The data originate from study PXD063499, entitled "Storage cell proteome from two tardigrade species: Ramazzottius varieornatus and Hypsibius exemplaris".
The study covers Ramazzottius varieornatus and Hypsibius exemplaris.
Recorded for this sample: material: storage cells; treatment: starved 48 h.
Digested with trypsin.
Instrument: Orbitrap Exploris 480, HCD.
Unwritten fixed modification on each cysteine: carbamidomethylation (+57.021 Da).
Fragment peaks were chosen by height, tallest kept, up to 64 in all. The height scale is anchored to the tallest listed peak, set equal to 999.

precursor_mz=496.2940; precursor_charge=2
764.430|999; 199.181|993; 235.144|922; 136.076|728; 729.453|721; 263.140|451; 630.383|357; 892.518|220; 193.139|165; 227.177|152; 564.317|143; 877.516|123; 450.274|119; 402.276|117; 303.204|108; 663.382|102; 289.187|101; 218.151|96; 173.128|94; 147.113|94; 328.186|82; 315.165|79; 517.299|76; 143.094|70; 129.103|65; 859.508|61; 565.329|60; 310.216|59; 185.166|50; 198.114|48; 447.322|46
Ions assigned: y1 147.113; y2 218.151; y3 289.187; y4 402.276; y5 517.299; y6 630.383; y7 729.453; y8 892.518; b2 263.140; y1-H2O 129.103; a2 235.144; int VLD 328.186; imm(Y) 136.076
Ranking:
1) VYVLDLAAK: confident
Mods: none
Molecular formula: C47H78N10O13
Calculated monoisotopic mass: 990.5750 Da
Matched intensity: 54%
Bonds covered: 8 of 8
Protein match: ATP-citrate synthase (BV898_15436, A0A9X6NBJ2)
Position in protein: 213-221
Protein's organism: Hypsibius exemplaris
Order not shown by the fragments: none